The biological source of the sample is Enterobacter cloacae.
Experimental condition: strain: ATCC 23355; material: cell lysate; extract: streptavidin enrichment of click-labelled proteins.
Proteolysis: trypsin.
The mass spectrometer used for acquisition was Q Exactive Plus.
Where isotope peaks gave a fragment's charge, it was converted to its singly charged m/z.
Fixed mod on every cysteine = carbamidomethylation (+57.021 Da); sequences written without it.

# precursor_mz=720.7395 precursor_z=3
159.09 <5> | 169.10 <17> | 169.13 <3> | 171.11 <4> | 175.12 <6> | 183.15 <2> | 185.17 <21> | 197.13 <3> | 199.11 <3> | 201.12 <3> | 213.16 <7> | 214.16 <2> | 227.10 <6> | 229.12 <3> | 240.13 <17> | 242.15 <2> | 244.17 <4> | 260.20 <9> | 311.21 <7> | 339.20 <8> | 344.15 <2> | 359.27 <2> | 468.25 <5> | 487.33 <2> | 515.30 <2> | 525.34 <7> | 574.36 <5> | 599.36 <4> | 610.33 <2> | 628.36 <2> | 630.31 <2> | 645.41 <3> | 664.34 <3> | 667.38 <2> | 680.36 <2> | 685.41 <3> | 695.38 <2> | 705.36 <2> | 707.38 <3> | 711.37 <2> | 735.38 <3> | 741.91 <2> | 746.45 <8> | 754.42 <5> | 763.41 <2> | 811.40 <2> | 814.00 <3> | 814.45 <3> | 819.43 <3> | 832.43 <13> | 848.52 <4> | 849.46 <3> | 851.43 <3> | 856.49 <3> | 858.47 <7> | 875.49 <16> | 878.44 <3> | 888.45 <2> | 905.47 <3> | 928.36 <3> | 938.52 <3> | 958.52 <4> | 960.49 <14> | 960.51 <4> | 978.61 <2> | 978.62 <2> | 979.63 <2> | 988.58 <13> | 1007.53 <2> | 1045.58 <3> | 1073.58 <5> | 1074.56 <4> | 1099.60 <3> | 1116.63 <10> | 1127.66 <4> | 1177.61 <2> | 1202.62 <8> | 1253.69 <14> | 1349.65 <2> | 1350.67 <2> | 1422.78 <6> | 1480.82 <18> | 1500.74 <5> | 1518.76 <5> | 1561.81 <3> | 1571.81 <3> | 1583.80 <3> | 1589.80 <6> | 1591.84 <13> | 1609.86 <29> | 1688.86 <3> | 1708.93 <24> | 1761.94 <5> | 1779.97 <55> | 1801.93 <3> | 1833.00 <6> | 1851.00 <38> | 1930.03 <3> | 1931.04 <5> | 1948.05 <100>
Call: LVPAAVEGGLHQIETASGAVLK (almost certain)
Elemental formula: C96H162N26O30
Monoisotopic mass: 2159.1950 Da
Mass error: +0.8 ppm
Share of listed intensity explained: 68%
Bond coverage: 15 of 21
Measured neutral mass: 2159.197 Da
Residues whose order the peaks leave open: L1-V2, G8-L10, T15-A16, G18-A19, L21-K22
Marked peaks: [(169.10, "internal-PA"), (169.13, "internal-VP-CO"), (171.11, "internal-AV"), (185.17, "a2"), (197.13, "internal-VP"), (201.12, "internal-VE-CO"), (213.16, "b2"), (214.16, "internal-QI-CO"), (229.12, "internal-VE"), (240.13, "internal-PAA"), (242.15, "internal-QI"), (244.17, "y5²⁺"), (260.20, "y2"), (339.20, "internal-VPAA"), (359.27, "y3"), (468.25, "internal-PAAVE"), (487.33, "y5"), (574.36, "y6"), (628.36, "y7-NH3"), (746.45, "y8"), (858.47, "y9-NH3"), (875.49, "y9"), (988.58, "y10"), (1099.60, "y11-NH3"), (1116.63, "y11"), (1253.69, "y12"), (1480.82, "y15"), (1591.84, "y16-H2O"), (1609.86, "y16"), (1708.93, "y17"), (1761.94, "y18-H2O"), (1779.97, "y18"), (1801.93, "b19"), (1833.00, "y19-H2O"), (1851.00, "y19"), (1930.03, "y20-H2O"), (1931.04, "y20-NH3"), (1948.05, "y20")]